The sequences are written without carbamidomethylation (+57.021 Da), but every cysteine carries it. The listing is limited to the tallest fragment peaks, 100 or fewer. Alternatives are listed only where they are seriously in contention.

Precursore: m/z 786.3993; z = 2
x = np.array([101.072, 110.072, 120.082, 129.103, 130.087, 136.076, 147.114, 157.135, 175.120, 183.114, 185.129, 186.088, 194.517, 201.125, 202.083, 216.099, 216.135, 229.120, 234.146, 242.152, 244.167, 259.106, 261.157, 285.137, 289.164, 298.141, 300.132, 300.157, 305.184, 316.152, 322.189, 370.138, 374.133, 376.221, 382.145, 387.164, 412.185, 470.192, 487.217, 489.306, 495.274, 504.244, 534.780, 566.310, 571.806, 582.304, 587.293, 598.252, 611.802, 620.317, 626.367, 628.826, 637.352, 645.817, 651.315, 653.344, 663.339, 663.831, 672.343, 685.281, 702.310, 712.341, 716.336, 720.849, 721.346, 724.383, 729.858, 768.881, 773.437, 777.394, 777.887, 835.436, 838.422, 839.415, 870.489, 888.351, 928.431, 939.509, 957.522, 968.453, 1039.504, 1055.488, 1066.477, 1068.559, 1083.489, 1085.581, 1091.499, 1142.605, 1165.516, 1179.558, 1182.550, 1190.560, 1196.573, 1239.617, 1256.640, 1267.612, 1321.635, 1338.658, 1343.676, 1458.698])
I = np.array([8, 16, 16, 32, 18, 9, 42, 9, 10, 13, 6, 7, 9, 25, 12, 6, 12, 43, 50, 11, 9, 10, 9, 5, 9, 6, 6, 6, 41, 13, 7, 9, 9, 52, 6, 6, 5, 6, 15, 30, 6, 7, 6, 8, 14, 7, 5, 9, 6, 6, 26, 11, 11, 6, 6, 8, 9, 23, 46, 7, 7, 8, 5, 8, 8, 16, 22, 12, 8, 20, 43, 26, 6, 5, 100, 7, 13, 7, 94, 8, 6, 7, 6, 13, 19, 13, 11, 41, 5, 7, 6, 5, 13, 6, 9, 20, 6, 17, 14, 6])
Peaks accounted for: 101.072 is imm Q; 110.072 is imm H; 120.082 is imm F; 129.103 is y1-H2O; 130.087 is y1-NH3; 147.114 is y1; 157.135 is internal-LA-CO; 185.129 is internal-LA; 186.088 is internal-GQ; 201.125 is a2; 202.083 is internal-SN; 216.099 is internal-QS; 216.135 is y2-H2O; 229.120 is b2; 234.146 is y2; 259.106 is internal-SNG; 285.137 is internal-FH; 298.141 is b3-H2O; 300.132 is internal-NGQ; 305.184 is y3; 316.152 is b3; 322.189 is internal-HLA; 374.133 is internal-DSNG; 376.221 is y4; 387.164 is internal-SNGQ; 412.185 is b4-H2O; 470.192 is b5-NH3; 487.217 is b5; 489.306 is y5; 495.274 is internal-PFHL; 534.780 is y10-NH3++; 566.310 is internal-PFHLA; 571.806 is y11++; 598.252 is b6-NH3; 620.317 is y12-NH3++; 626.367 is y6; 628.826 is y12++; 637.352 is internal-PFHLAA; 663.339 is y13-H2O++; 663.831 is y13-NH3++; 672.343 is y13++; 685.281 is b7-NH3; 702.310 is b7; 720.849 is y14-H2O++; 721.346 is y14-NH3++; 729.858 is y14++; 773.437 is y7; 777.394 is parent-H2O++; 777.887 is parent-NH3++; 870.489 is y8; 939.509 is y9-H2O; 957.522 is y9; 1068.559 is y10-NH3; 1083.489 is b10; 1085.581 is y10; 1142.605 is y11; 1179.558 is b11-NH3; 1196.573 is b11; 1239.617 is y12-NH3; 1256.640 is y12; 1267.612 is b12; 1321.635 is b13-NH3; 1338.658 is b13; 1343.676 is y13; 1458.698 is y14
Call: LDSNGQSPFHLAASK, 0.99
Modifications: none; Molecular formula: C68H106N20O23; Precursor mass error: +6.4 ppm; Intensity explained: 80%; Protein's organism: Homo sapiens; Neutral mass: 1570.784 Da

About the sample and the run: The material is from Homo sapiens. Sample details: material: saliva; clinical group: healthy; fraction: 3. Protein cleavage by trypsin. Peptides were fragmented with HCD.